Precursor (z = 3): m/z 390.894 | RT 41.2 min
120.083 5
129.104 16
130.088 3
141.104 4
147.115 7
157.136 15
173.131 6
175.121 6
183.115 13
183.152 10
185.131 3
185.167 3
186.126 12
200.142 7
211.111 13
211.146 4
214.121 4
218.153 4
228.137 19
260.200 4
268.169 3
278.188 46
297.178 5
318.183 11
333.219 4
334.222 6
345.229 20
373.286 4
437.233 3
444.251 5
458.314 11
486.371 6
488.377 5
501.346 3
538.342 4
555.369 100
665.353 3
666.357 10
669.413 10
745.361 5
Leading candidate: AILKDWPEAK
Reliability: 0.90
PTMs: none; Chemical formula: C55H87N13O15; Theoretical neutral mass: 1169.6445 Da; Backbone bonds with an ion: 6 of 9; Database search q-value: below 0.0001; Protein match: DNA-binding response regulator (CKN69_11335, A0A2R8A0Y1); Position in protein: 68-77; Protein's organism: Carnobacterium divergens; Precursor neutral mass: 1169.660 Da; Residues whose order the peaks leave open: A1-I2, D5-W6, P7-E8
Fragment assignments: [(147.12, "y1+ +K"), (218.15, "y2+ +A"), (444.25, "y4+ +PE"), (745.36, "y6+ +DW"), (437.23, "y7++ +K"), (185.13, "b2+ +AI"), (129.10, "y1-H2O+"), (130.09, "y1-NH3+"), (200.14, "y2-H2O+"), (157.14, "a2+")]
Likely interfering peptide: INPIGLR [z=2] - y1+ 175.12, b2+ 228.14, y3+ 345.23, y4+ 458.31, y5+ 555.37, y6+ 669.41

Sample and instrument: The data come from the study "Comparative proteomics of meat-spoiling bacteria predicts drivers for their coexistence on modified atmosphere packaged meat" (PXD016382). Sample details: material: bacterial cells; medium: meat simulation medium; time: exponential growth phase. The protein sample was treated with trypsin for digestion. Fragmentation: HCD; instrument: Q Exactive HF-X.